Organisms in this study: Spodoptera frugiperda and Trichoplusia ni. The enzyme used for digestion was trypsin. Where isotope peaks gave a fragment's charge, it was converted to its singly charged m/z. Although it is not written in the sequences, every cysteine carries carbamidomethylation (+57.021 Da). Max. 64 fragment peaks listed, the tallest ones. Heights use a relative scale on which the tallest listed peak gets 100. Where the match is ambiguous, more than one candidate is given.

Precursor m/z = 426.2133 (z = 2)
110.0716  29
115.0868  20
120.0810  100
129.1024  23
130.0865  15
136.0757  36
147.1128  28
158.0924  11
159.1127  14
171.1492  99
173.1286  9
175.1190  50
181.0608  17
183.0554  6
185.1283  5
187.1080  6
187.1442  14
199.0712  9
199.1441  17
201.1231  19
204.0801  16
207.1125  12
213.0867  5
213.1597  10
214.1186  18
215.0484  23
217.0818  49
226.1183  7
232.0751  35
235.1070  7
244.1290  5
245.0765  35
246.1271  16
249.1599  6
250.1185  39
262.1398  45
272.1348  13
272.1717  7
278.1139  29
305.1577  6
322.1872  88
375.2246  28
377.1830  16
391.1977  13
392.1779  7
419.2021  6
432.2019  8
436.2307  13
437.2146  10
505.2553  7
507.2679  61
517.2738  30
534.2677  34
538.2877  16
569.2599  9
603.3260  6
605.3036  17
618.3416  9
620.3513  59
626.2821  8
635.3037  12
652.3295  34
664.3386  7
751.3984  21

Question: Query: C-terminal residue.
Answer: Arginine (R).

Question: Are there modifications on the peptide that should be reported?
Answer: Nope.

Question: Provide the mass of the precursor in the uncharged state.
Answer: Result 850.412 Da; calc: (m/z − 1.00728) × 2.

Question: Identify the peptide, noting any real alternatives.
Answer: ACIAFNR (confidence 0.95)

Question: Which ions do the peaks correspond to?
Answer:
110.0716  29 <?>
115.0868  20 <?>
120.0810  100 <immonium F>
129.1024  23 <?>
130.0865  15 <?>
136.0757  36 <?>
147.1128  28 <?>
158.0924  11 <y1-NH3>
159.1127  14 <?>
171.1492  99 <?>
173.1286  9 <?>
175.1190  50 <y1>
181.0608  17 <?>
183.0554  6 <?>
185.1283  5 <?>
187.1080  6 <?>
187.1442  14 <?>
199.0712  9 <?>
199.1441  17 <?>
201.1231  19 <?>
204.0801  16 <a2>
207.1125  12 <?>
213.0867  5 <?>
213.1597  10 <?>
214.1186  18 <?>
215.0484  23 <?>
217.0818  49 <?>
226.1183  7 <?>
232.0751  35 <b2>
235.1070  7 <?>
244.1290  5 <?>
245.0765  35 <?>
246.1271  16 <?>
249.1599  6 <?>
250.1185  39 <?>
262.1398  45 <?>
272.1348  13 <y2-NH3>
272.1717  7 <?>
278.1139  29 <?>
305.1577  6 <?>
322.1872  88 <?>
375.2246  28 <?>
377.1830  16 <?>
391.1977  13 <?>
392.1779  7 <?>
419.2021  6 <y3-NH3>
432.2019  8 <?>
436.2307  13 <y3>
437.2146  10 <?>
505.2553  7 <?>
507.2679  61 <y4>
517.2738  30 <?>
534.2677  34 <?>
538.2877  16 <?>
569.2599  9 <?>
603.3260  6 <y5-NH3>
605.3036  17 <?>
618.3416  9 <?>
620.3513  59 <y5>
626.2821  8 <?>
635.3037  12 <?>
652.3295  34 <?>
664.3386  7 <?>
751.3984  21 <?>

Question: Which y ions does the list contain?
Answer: y1, y3, y4 and y5.

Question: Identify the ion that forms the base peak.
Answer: The ion observed at m/z 120.0810 is immonium F. It represents the immonium ion of phenylalanine.

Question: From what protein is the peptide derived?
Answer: RNA polymerase-associated protein CTR9 homolog (LOC118276253, A0A9R0DES7, Spodoptera frugiperda), residues 167 to 173 (not unique: other genes encoding it, 2).

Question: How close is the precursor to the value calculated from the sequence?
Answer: Error +0.1 ppm vs. calculated m/z 426.2133.